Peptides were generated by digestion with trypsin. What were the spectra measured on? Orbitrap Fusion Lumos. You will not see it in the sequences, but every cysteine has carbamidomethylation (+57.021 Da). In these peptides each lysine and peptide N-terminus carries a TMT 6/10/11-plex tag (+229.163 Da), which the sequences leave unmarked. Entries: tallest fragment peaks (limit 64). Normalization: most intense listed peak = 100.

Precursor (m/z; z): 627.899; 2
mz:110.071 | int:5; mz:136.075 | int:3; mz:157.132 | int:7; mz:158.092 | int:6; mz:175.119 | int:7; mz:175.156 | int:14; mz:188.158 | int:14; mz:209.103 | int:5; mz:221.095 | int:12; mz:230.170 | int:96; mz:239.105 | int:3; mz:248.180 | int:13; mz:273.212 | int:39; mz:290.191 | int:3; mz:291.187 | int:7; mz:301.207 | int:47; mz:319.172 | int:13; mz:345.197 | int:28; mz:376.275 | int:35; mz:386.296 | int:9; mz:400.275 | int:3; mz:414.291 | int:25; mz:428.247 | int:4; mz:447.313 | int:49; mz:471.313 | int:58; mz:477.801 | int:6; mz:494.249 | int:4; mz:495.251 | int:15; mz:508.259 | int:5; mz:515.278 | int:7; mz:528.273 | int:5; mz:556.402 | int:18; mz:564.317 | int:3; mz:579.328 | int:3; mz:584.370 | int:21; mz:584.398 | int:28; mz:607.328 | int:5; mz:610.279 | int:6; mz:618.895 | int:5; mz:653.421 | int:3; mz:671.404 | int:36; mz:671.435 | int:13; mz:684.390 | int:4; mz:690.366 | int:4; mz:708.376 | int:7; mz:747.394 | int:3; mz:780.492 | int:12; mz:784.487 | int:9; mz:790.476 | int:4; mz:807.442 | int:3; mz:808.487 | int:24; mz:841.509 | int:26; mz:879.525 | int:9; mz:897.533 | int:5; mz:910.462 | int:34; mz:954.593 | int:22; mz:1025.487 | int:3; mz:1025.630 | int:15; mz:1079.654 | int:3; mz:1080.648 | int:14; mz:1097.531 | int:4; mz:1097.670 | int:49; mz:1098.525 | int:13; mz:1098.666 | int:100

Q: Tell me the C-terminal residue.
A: That is lysine (K).

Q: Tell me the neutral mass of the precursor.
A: 1253.783 Da, found by subtracting 1.00728 from the m/z and multiplying the difference by 2.

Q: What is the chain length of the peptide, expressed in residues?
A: Peptide length = 8 residues.

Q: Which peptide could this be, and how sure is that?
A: ALGISHAK (prob. 99%)

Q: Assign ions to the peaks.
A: 376.28 is y1; 447.31 is y2; 584.37 is y3; 671.40 is y4; 784.49 is y5; 841.51 is y6; 954.59 is y7; 477.80 is y7^2+; 301.21 is b1; 414.29 is b2; 471.31 is b3; 584.40 is b4; 671.44 is b5; 808.49 is b6; 879.53 is b7; 653.42 is b5-H2O; 790.48 is b6-H2O; 273.21 is a1; 386.30 is a2; 556.40 is a4; 780.49 is a6; 618.90 is precursor-H2O^2+; 209.10 is internal-HA; 110.07 is imm H; 230.17 is tag ion

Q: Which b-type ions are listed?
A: b1, b2, b3, b4, b5, b6 and b7.